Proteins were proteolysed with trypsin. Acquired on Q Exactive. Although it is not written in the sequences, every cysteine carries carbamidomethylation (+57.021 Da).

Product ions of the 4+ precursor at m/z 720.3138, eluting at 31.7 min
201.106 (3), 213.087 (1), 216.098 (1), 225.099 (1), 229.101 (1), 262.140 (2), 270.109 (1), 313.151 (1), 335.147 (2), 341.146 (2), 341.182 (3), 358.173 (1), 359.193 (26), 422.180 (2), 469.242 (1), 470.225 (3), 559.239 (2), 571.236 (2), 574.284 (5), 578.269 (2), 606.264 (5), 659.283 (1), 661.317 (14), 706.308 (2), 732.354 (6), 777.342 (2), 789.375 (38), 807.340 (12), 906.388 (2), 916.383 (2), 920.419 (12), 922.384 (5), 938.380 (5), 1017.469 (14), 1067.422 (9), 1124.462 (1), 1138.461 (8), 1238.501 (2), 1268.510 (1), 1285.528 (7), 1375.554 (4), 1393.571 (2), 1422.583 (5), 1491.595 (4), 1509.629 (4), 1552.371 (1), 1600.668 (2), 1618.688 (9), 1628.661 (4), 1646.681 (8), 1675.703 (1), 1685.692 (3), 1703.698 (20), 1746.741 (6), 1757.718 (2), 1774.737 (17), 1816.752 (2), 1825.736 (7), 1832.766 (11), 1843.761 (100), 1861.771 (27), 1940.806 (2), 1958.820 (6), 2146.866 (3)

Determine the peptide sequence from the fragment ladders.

From precursor m/z 720.3138 and charge 4+, the neutral mass comes to 2877.226 Da.

y ladder, starting at 19.018 for water plus a proton, read from the C-terminus:
y2 262.140: +243.122 = a gap that could be D + K, or R + S
y3 359.193: +97.053 = P
y5 574.284: +215.091 = a gap that could be N + T, or Q + S
y6 661.317: +87.033 = S
y7 732.354: +71.037 = A
y8 789.375: +57.021 = G
y9 920.419: +131.044 = M
y10 1017.469: +97.050 = P
How far from the last y ion to MH+? 1860.76 = a gap (residues unknown)

The b ladder begins at 1.007 (a proton) and is read from the N-terminus:
b ion 270.109: +269.102 = a gap (residues unknown)
b ion 341.146: +71.037 = A
b ion 606.264: +265.118 = a gap that could be H + Q
b ion 807.340: +201.076 = a gap that could be N + S
b ion 938.380: +131.040 = M
b ion 1067.422: +129.042 = E
b ion 1138.461: +71.039 = A
b ion 1285.528: +147.067 = F
b ion 1422.583: +137.055 = H
b ion 1509.629: +87.046 = S
b ion 1646.681: +137.052 = H
b ion 1703.698: +57.017 = G
b ion 1774.737: +71.039 = A
b ion 1861.771: +87.034 = S
b ion 1958.820: +97.049 = P

Result: [269.102 Da]A[265.118 Da][201.076 Da]MEAFHSHGASPMGAS[215.091 Da]P[243.122 Da], incomplete where a mass is shown.

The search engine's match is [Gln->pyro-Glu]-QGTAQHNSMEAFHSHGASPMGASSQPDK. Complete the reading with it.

[Gln->pyro-Glu]-QGT weighs 269.101, for the gap of 269.102.
QH weighs 265.117, for the gap of 265.118.
NS weighs 201.075, for the gap of 201.076.
SQ weighs 215.091, for the gap of 215.091.
DK weighs 243.122, for the gap of 243.122.
Whole peptide: calculated 2877.219 Da, measured 2877.226.

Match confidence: 99%
Ions assigned:
mz,ion
201.106,int PM-28
213.087,int PD
216.098,int SQ
225.099,int HS
229.101,int PM
262.140,y2
270.109,b3
313.151,a4
341.146,b4
341.182,y3-18
358.173,int GTAQ
359.193,y3
469.242,y4-18
470.225,y4-17
574.284,y5
578.269,a6
606.264,b6
661.317,y6
732.354,y7
789.375,y8
807.340,b8
920.419,y9
922.384,b18-18^2+
938.380,b9
1017.469,y10
1067.422,b10
1138.461,b11
1268.510,b12-17
1285.528,b12
1422.583,b13
1509.629,b14
1618.688,a15
1628.661,b15-18
1646.681,b15
1675.703,a16
1685.692,b16-18
1703.698,b16
1746.741,a17
1757.718,b17-17
1774.737,b17
1843.761,b18-18
1861.771,b18
1940.806,b19-18
1958.820,b19